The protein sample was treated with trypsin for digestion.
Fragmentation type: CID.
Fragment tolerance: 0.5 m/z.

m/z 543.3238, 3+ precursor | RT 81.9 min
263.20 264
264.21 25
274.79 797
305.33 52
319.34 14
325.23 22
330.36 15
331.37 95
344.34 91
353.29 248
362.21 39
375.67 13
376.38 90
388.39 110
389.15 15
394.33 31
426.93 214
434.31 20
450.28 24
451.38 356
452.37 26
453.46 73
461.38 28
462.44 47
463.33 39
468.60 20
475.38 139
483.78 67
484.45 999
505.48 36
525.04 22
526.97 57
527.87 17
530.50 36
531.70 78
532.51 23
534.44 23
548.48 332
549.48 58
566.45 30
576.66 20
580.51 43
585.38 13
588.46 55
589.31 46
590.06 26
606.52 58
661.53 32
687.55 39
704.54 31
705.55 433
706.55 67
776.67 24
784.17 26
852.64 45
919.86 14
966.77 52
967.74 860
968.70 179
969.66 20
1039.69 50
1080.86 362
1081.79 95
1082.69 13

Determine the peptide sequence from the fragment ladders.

The precursor appears at m/z 543.3238 with charge 3+; its neutral mass is 1626.950 Da.

Starting from water plus a proton (19.018), the y series reads from the C-terminus:
y1 451.38: +432.36 = K(+304.21)
y2 548.48: +97.10 = P
y3 661.53: +113.05 = L/I
y4 776.67: +115.14 = D
The gap from the last y ion to the whole peptide (MH+) is 851.29, which corresponds to a gap (could be D + K(+304.21), after taking off the terminal +304.21, in either order)

Here is the b series, read from the N-terminus and starting from a proton (1.007):
b2 505.48: +504.47 = a gap (could be A + E, or L/I + S, or T + V, after taking off the terminal +304.21, in either order)
b3 606.52: +101.04 = T
b4 705.55: +99.03 = V
b5 852.64: +147.09 = F
b6 967.74: +115.10 = D
b7 1080.86: +113.12 = L/I
Spacing between the final b ion and MH+ minus water: 529.09 = a gap (could be K(+304.21) + P, in either order)

The steps fix <504.47>TVFDLPK[+304.2071], where a mass stands for residues that they leave open. L = Leu or Ile.

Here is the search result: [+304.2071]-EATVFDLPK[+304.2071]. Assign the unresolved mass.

[+304.2071]-EA weighs 504.287, for the gap of 504.47.
The whole peptide comes to 1626.948 Da, against 1626.950 measured.

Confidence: 0.99
Annotation: {"274.79": "y2²⁺", "331.37": "y3²⁺", "344.34": "b4-H2O²⁺", "353.29": "b4²⁺", "426.93": "b5²⁺", "451.38": "y1", "452.37": "y1 iso1", "462.44": "y5²⁺", "475.38": "b6-H2O²⁺", "484.45": "b6²⁺", "505.48": "b2", "530.50": "y2-H2O", "548.48": "y2", "549.48": "y2 iso1", "588.46": "b3-H2O", "606.52": "b3", "661.53": "y3", "687.55": "b4-H2O", "705.55": "b4", "706.55": "b4 iso1", "776.67": "y4", "852.64": "b5", "967.74": "b6", "968.70": "b6 iso1", "1080.86": "b7", "1081.79": "b7 iso1"}